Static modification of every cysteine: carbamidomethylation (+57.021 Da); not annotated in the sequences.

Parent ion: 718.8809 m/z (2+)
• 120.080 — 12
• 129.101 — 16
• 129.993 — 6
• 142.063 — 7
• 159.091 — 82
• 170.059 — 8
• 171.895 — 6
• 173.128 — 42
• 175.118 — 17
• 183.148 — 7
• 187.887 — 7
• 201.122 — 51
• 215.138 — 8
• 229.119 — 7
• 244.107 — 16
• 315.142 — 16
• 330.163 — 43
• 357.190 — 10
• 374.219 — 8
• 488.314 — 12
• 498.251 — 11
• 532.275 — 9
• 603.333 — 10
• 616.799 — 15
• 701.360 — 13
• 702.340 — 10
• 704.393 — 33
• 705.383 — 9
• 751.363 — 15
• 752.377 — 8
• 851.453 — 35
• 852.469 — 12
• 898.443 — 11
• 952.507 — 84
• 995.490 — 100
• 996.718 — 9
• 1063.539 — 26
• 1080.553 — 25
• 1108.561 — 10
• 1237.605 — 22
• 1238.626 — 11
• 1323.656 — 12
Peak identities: 175.118 is y_1; 488.314 is y_4; 603.333 is y_5; 704.393 is y_6; 851.453 is y_7; 952.507 is y_8; 1080.553 is y_9; 1323.656 is y_11; 357.190 is b_3; 1063.539 is y_9-NH3; 532.275 is y_9-NH3^2; 173.128 is int. TV-CO; 201.122 is int. TV; 244.107 is int. GW; 315.142 is int. WQ; 120.080 is Imm-F; 159.091 is Imm-W
Proposed sequence: IGWQTFTDTVIR
Probability correct: 99%
Theoretical neutral mass: 1435.7460 Da
Intensity explained: 56%
Bond coverage: 8 of 11
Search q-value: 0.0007
Organism: Caenorhabditis elegans

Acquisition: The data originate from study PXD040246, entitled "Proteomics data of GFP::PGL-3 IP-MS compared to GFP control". The sample is from Caenorhabditis elegans. Experimental condition: material: embryos; treatment: heat stress (26 °C); extract: GFP-Trap immunoprecipitation. The digest was prepared with trypsin. Instrument: Orbitrap Exploris 480, HCD.